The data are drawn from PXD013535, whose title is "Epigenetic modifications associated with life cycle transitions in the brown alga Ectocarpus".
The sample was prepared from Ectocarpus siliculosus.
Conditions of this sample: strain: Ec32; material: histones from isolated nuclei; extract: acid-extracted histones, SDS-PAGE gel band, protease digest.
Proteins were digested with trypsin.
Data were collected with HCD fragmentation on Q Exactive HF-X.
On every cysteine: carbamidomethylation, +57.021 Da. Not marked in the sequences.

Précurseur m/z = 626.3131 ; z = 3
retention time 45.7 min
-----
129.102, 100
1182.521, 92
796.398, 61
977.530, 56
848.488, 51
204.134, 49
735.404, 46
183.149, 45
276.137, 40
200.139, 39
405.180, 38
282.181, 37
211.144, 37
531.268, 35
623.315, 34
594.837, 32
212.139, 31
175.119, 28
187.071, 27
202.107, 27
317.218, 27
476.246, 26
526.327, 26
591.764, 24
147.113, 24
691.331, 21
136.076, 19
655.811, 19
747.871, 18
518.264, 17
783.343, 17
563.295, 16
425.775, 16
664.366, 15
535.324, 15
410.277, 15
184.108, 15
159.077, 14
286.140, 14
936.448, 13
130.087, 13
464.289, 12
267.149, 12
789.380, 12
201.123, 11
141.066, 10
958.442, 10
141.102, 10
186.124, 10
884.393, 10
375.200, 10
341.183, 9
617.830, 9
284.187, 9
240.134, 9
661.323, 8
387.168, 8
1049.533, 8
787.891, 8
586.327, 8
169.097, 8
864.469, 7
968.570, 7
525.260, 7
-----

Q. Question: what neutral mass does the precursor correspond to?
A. 1875.917 Da; that is (m/z − 1.00728) times 3.

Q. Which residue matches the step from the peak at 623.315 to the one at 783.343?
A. gap=160.028; residue=cysteine (C) with carbamidomethylation; residue mass=160.031

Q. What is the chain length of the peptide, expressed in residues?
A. Peptide length = 17 residues.

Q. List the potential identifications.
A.
1) ADVPLAKPSNTCFTAER | confident

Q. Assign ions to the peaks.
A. 175.119: y1; 375.200: y3; 476.246: y4; 623.315: y5; 783.343: y6; 884.393: y7; 1182.521: y10; 591.764: y10(2+); 655.811: y11(2+); 691.331: y12(2+); 747.871: y13(2+); 796.398: y14(2+); 531.268: y14(3+); 187.071: b2; 286.140: b3; 787.891: y14-NH3(2+); 159.077: a2; 282.181: internal-PLA; 410.277: internal-PLAK
Probably co-isolated: M[Oxidation]KEIAEAFLGK/2 at m/z 626.83, with 147.113: y1; 204.134: y2; 276.137: b2; 317.218: y3; 405.180: b3; 464.289: y4; 518.264: b4; 535.324: y5; 664.366: y6; 735.404: y7; 789.380: b7; 848.488: y8; 936.448: b8; 977.530: y9; 1049.533: b9